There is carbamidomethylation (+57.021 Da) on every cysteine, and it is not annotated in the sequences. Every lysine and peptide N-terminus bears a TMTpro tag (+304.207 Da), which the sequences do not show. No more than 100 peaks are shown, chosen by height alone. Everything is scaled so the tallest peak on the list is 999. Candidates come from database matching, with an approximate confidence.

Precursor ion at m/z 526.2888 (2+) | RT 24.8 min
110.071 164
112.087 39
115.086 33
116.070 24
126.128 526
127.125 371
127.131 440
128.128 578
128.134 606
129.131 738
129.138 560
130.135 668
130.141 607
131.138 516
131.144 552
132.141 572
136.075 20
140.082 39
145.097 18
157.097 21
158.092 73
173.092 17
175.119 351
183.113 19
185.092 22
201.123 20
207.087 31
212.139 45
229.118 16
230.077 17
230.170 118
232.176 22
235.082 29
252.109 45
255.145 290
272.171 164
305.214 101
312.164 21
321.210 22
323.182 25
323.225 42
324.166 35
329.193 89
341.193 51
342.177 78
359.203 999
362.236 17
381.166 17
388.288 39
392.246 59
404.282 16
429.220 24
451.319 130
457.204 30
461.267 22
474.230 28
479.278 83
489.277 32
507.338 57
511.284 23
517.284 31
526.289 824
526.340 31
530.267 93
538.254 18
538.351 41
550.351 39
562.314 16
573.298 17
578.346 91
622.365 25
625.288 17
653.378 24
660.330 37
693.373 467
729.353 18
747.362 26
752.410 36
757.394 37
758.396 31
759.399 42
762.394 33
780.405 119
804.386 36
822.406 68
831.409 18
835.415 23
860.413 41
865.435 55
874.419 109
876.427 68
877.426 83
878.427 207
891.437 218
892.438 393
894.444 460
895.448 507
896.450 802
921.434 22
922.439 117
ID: SSVDSPR (99%)
Modifications: only the fixed ones | Chemical formula: C37[13C]7H75N11[15N]2O16 | Calculated monoisotopic mass: 1050.5630 Da | Precursor mass error: +0.0 ppm | Matched intensity: 69% | Cleavages seen: 6 of 6 | Protein: Vinexin (Sorbs3, Q9R1Z8) | Position in protein: 187-193 | Species: Mus musculus | Stretches of unproven order: none
Fragment assignments: [(175.119, "y1"), (272.171, "y2"), (359.203, "y3"), (474.230, "y4"), (573.298, "y5"), (660.330, "y6"), (392.246, "b1"), (479.278, "b2"), (578.346, "b3"), (693.373, "b4"), (780.405, "b5"), (158.092, "y1-NH3"), (255.145, "y2-NH3"), (341.193, "y3-H2O"), (342.177, "y3-NH3"), (457.204, "y4-NH3"), (461.267, "b2-H2O"), (762.394, "b5-H2O"), (550.351, "a3"), (752.410, "a5"), (517.284, "p-H2O++"), (526.289, "p++"), (112.087, "imm. R-NH3"), (305.214, "cleaved tag"), (126.128, "tag reporter"), (127.125, "tag reporter"), (127.131, "tag reporter"), (128.128, "tag reporter"), (128.134, "tag reporter"), (129.131, "tag reporter"), (129.138, "tag reporter"), (130.135, "tag reporter"), (130.141, "tag reporter"), (131.138, "tag reporter"), (131.144, "tag reporter"), (132.141, "tag reporter")]

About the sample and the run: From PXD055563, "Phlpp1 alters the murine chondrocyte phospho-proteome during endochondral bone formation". The sample material stems from Mus musculus. Sample conditions: material: chondrocytes; extract: total protein (unenriched); fraction: 03. Protease: trypsin. The mass spectrometer was Orbitrap Fusion Lumos.